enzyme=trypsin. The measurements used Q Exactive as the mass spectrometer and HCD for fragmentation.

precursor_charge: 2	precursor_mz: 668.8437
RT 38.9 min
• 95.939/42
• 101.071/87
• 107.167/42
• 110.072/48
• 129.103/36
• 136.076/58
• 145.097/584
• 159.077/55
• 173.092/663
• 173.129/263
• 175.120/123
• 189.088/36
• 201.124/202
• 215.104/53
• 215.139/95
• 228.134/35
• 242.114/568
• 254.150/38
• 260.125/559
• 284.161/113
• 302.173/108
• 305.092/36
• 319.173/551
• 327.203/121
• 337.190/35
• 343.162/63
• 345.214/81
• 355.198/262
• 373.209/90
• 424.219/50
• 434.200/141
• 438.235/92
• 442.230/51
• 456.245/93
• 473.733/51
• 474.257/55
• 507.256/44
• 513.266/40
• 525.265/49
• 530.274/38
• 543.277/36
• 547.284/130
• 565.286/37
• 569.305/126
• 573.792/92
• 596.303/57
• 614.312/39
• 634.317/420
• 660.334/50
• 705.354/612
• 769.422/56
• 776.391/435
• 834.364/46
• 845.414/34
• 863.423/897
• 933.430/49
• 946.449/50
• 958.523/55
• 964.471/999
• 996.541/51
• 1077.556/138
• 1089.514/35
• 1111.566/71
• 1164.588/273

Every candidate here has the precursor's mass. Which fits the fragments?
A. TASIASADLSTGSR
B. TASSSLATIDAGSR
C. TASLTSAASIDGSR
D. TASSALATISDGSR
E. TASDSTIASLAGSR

Choice C (TASLTSAASIDGSR).

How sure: confident, 99%
Fragment matches:
964.47,y10
863.42,y9
173.09,b2
705.35,y7
145.10,a2
242.11,b3-H2O
260.13,b3
319.17,y3
776.39,y8
634.32,y6
1164.59,y12
173.13,SL-CO internal
355.20,b4-H2O
201.12,SL internal
434.20,y4
1077.56,y11
547.28,y5
175.12,y1
284.16,SLT-H2O internal
302.17,SLT internal
215.14,LT internal
456.25,b5-H2O
573.79,y12-H2O^2
373.21,b4
345.21,a4
474.26,b5
159.08,AS internal
473.73,y10-H2O^2
614.31,b7-H2O
530.27,y11-H2O^2
189.09,TS internal
543.28,b6-H2O
845.41,y9-H2O